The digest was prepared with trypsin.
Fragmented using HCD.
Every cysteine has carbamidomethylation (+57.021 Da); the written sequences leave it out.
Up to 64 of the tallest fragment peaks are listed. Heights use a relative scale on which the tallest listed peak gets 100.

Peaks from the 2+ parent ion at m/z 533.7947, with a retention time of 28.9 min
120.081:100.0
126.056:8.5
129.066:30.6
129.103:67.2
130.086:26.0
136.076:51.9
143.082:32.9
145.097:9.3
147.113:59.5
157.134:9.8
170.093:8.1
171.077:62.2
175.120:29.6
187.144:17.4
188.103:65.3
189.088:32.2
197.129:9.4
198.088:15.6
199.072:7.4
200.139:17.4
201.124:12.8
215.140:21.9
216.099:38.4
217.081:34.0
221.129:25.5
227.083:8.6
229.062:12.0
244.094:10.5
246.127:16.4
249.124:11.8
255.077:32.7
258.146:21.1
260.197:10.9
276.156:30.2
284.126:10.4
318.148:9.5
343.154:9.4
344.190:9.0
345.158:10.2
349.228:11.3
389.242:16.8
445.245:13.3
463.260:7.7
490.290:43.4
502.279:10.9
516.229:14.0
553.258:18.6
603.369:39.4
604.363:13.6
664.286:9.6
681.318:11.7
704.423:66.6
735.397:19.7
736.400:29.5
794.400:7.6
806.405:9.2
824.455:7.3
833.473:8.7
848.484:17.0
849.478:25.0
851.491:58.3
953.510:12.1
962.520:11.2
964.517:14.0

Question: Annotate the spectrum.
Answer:
immonium F	120.081
y1-H2O	129.103
y6	704.423
a2	188.103
y1	147.113
y7	851.491
y4	490.290
y5	603.369
b2	216.099
y2	276.156
y1-NH3	130.086
internal TF-CO	221.129
internal TI	215.140
y2-H2O	258.146
internal TI-CO	187.144
y3	389.242
b2-H2O	198.088
internal TF	249.124
b3-H2O	345.158
internal TI-H2O	197.129
y7-H2O	833.473
internal TFTI	463.260
b2-NH3	199.072

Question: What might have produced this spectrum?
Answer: NTFTITLEK (confidence 0.99)

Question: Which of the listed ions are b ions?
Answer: b2.

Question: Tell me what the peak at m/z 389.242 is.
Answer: The peak at m/z 389.242 is the ion y3, which here means the last 3 residues (LEK), charge 1+.

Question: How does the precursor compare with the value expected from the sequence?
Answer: Referenced to the computed m/z of 533.7926, the error is +4.0 ppm.

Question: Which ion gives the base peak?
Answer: m/z 120.081 is labelled immonium F, which refers to the immonium ion of phenylalanine.